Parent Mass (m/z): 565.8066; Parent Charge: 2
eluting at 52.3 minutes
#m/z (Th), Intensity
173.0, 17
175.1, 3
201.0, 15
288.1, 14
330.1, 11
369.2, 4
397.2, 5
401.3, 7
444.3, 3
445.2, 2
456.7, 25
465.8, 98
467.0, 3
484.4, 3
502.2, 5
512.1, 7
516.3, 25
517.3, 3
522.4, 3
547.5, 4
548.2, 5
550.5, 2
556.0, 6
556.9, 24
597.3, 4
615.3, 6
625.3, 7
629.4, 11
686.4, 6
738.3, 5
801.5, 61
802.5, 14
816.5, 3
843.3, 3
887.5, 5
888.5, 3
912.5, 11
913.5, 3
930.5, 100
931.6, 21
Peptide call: SIEN(deam)GIDIIR (confidence 99%)
Elemental formula: C48H83N13O18; Matched intensity: 88%; Bond coverage: 9 of 9; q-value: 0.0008; Protein match: Oxaloacetate decarboxylase, alpha subunit (SAMN02745229_02299, A0A1M5ZJA4); Protein positions: 110-119; Species: Butyrivibrio fibrisolvens; Observed mass: 1129.599 Da; Stretches of unproven order: none
Interpreted peaks: y1 = 175.1, y2 = 288.1, y3 = 401.3, y4 = 516.3, y5 = 629.4, y6 = 686.4, y7 = 801.5, y8 = 930.5, y8²⁺ = 465.8, y9²⁺ = 522.4, b2 = 201.0, b3 = 330.1, b4 = 445.2, b5 = 502.2, b6 = 615.3, b8 = 843.3, y8-H2O = 912.5, y8-H2O²⁺ = 456.7, b6-H2O = 597.3, a2 = 173.0, p-H2O²⁺ = 556.9, y4 isotope = 517.3, y7 isotope = 802.5, y8 isotope = 931.6

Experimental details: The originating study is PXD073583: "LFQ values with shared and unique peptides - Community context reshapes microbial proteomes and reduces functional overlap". Sample conditions: medium: YCFA medium. Enzyme: trypsin. Fragmentation = CID. Low-resolution MS/MS; allow 0.5 m/z on fragment masses.